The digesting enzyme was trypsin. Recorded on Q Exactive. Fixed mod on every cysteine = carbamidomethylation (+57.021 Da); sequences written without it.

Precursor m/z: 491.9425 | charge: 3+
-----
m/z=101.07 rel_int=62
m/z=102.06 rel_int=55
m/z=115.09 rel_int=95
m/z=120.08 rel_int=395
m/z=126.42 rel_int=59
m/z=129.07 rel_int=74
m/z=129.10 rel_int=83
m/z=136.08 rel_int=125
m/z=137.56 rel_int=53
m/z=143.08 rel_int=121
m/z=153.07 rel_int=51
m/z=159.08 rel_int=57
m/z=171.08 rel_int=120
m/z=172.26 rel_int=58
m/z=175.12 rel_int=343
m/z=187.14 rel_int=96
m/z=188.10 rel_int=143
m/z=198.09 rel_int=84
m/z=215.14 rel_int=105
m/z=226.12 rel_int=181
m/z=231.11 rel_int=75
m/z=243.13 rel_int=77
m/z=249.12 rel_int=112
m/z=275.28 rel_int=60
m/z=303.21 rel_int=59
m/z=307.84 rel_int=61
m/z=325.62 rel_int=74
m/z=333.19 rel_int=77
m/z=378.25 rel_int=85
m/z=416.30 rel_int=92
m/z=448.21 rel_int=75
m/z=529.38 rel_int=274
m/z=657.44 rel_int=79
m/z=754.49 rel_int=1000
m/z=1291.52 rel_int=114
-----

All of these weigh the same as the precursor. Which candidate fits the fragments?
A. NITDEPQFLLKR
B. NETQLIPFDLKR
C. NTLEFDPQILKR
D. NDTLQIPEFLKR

Select C (NTLEFDPQILKR). Counting the matched b and y ions gives 4 for A, 3 for B, 6 for C and 3 for D.

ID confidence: confident
Peak assignments:
y1 +R 175.12
y2 +K 303.21
y3 +L 416.30
y4 +I 529.38
y5 +Q 657.44
y6 +P 754.49
b2-H2O 198.09
a2 188.10
TL-CO internal 187.14
TL internal 215.14
PQ internal 226.12
LE internal 243.13
imm. Q 101.07
imm. E 102.06
imm. F 120.08